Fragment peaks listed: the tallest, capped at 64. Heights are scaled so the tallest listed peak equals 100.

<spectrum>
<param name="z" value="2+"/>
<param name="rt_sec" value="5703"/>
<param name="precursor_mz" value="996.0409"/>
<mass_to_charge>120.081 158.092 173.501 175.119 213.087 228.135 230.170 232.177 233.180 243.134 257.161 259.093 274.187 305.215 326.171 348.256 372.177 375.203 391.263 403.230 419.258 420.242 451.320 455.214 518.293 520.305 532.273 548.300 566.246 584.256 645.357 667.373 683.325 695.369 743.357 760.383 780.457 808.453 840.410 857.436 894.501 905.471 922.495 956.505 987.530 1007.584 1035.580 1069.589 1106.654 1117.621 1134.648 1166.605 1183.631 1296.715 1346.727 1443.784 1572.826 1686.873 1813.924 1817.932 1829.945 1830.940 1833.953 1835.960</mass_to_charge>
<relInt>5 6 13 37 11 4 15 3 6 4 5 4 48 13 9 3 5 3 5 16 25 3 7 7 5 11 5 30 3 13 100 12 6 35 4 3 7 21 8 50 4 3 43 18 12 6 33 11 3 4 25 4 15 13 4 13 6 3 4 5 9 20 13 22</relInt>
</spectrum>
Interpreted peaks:
120.081,imm(F)
158.092,y1-NH3
175.119,y1
213.087,internal-PD
228.135,internal-LN
243.134,internal-IE
257.161,y2-NH3
259.093,internal-EE
274.187,y2
305.215,cleaved tag
326.171,internal-PDI
372.177,internal-IEE
375.203,internal-FLN
391.263,a1
403.230,y3
419.258,b1
455.214,internal-PDIE
520.305,a2
532.273,y4
548.300,b2
584.256,internal-PDIEE
645.357,y5
667.373,a3
683.325,internal-PDIEEV
695.369,b3
743.357,y6-NH3
760.383,y6
780.457,a4
808.453,b4
840.410,y7-NH3
857.436,y7
894.501,a5
905.471,b5-NH3
922.495,b5
956.505,y8
987.530,parent-NH3++
1007.584,a6
1035.580,b6
1069.589,y9
1106.654,a7
1117.621,b7-NH3
1134.648,b7
1166.605,y10-NH3
1183.631,y10
1296.715,y11
1346.727,b9
1443.784,y12
1572.826,y13
Possible identities:
1. [+304.2071]-NEFLNLVPDIEEVR [99%]
Modified residues: a TMTpro tag on the N-terminus
Chemical formula: C83[13C]7H144N20[15N]2O28
Monoisotopic mass: 1990.0696 Da
Mass error: -1.2 ppm
Intensity explained: 84%
Cleavages seen: 13 of 13
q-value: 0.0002
Measured neutral mass: 1990.067 Da
Order not shown by the fragments: none

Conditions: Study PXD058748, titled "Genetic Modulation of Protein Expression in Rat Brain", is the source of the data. Organism of origin: Rattus norvegicus. Recorded for this sample: material: whole brain. The digestion used trypsin. Acquired on Orbitrap Fusion with HCD.